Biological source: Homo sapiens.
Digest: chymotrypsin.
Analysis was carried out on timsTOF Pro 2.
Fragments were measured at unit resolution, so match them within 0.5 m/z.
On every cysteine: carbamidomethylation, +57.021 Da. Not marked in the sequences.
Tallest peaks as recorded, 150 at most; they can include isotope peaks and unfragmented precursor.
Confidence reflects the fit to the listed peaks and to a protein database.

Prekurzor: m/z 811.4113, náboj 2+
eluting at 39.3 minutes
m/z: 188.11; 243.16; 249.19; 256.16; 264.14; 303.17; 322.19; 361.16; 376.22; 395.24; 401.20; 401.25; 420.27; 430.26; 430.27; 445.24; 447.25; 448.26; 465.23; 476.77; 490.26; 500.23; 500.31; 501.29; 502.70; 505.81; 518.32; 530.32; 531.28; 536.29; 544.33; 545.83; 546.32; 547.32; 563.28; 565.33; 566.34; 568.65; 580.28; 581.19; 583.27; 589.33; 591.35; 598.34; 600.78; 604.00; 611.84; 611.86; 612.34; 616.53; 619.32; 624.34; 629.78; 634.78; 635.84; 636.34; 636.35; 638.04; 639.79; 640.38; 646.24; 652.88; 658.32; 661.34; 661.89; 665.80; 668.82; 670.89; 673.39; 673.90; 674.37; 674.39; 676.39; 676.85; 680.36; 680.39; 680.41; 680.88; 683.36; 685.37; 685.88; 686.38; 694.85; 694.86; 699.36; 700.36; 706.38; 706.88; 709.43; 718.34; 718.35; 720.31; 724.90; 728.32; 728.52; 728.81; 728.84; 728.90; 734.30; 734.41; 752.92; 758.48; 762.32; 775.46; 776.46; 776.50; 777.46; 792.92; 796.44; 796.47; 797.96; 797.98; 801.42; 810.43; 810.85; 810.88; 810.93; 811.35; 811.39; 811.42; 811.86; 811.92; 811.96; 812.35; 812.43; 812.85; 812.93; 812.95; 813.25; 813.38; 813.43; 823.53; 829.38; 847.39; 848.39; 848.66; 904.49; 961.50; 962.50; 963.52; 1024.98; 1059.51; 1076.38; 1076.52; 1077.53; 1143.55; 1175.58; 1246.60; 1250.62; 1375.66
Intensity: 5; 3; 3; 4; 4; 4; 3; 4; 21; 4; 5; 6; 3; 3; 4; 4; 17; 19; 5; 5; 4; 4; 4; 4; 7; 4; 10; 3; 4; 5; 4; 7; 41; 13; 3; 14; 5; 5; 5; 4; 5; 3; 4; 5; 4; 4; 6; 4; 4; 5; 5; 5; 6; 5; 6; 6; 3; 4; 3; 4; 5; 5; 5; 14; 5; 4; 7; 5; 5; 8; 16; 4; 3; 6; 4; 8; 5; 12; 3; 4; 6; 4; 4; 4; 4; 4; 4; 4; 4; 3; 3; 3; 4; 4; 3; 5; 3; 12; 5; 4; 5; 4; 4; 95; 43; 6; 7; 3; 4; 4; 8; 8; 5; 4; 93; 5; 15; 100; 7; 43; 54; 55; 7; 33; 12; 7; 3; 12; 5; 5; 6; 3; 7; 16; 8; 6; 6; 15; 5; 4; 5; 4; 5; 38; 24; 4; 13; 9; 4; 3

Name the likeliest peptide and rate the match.
FDIAVDGEPLGRVSF 0.99

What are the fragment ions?
565.33 [y5], 775.46 [y7], 904.49 [y8], 961.50 [y9], 1076.52 [y10], 1175.58 [y11], 1246.60 [y12], 680.39 [y13^2+], 376.22 [b3], 447.25 [b4], 546.32 [b5], 661.34 [b6], 718.35 [b7], 847.39 [b8], 490.26 [y4-H2O], 758.48 [y7-NH3], 1059.51 [y10-NH3], 829.38 [b8-H2O], 518.32 [a5], 728.90 [b14^2+ or y14-H2O^2+], 566.34 [y5 13C], 776.46 [y7 13C], 848.39 [b8 13C], 962.50 [y9 13C], 1077.53 [y10 13C]

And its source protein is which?
Peptidyl-prolyl cis-trans isomerase A (PPIA, P62937), residues 8 to 22.

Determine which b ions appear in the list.
b3, b4, b5, b6, b7 and b8.

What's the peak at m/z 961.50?
It is y9 at m/z 961.50: the last 9 residues (GEPLGRVSF), charge 1+.